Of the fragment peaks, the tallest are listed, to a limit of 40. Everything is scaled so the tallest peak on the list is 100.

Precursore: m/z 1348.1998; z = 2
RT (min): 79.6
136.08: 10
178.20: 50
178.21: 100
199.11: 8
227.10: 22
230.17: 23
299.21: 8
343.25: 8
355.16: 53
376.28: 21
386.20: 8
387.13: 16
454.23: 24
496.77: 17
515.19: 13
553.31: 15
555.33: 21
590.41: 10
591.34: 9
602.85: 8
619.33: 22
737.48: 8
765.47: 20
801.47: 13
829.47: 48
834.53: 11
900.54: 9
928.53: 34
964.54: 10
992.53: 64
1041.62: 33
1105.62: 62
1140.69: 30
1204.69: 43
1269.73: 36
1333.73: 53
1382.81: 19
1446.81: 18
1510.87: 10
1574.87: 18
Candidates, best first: {"(tmt)-LM(ox)EPIYLVEIQC(cam)PEQVVGGIY": "good"}
Elemental formula: C120[13C]4H196N25[15N]O36S2; Calculated monoisotopic mass: 2694.3852 Da; Precursor mass error: -0.0 ppm; Matched intensity: 71%; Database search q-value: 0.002; Protein: Elongation factor 2 (Eef2, P58252); Species: Mus musculus; Peptide ends: one end was not made by the enzyme; Order not fixed by the main ion series: M2-E3, P4-I5, C12-Y21
Peak annotations:
992.53	b6
1105.62	b7
1333.73	b9
355.16	internal PEQ
829.47	b5
1204.69	b8
1269.73	b9-CH4SO
928.53	b6-CH4SO
1041.62	b7-CH4SO
1140.69	b8-CH4SO
454.23	internal PEQV
230.17	tag ion
619.33	b3
555.33	b3-CH4SO
765.47	b5-CH4SO
1382.81	b10-CH4SO
1446.81	b10
1574.87	b11
387.13	internal C(cam)PE
515.19	internal QC(cam)PE
801.47	a5
964.54	a6
136.08	immonium Y
1510.87	b11-CH4SO
591.34	a3
343.25	b1

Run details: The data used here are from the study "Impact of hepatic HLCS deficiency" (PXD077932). Organism: Mus musculus. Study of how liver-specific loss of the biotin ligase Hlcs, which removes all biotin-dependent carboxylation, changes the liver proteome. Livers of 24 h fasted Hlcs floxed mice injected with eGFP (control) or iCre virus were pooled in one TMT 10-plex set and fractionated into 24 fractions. Experimental condition: run type: fraction series; material: liver; genotype: Hlcs floxed; time: 24 h fasted; tmt mix: eGFP-injected control and iCre-injected Hlcs liver knockout; fraction: 3. Digestion: trypsin. Acquisition: HCD on Orbitrap Fusion Lumos.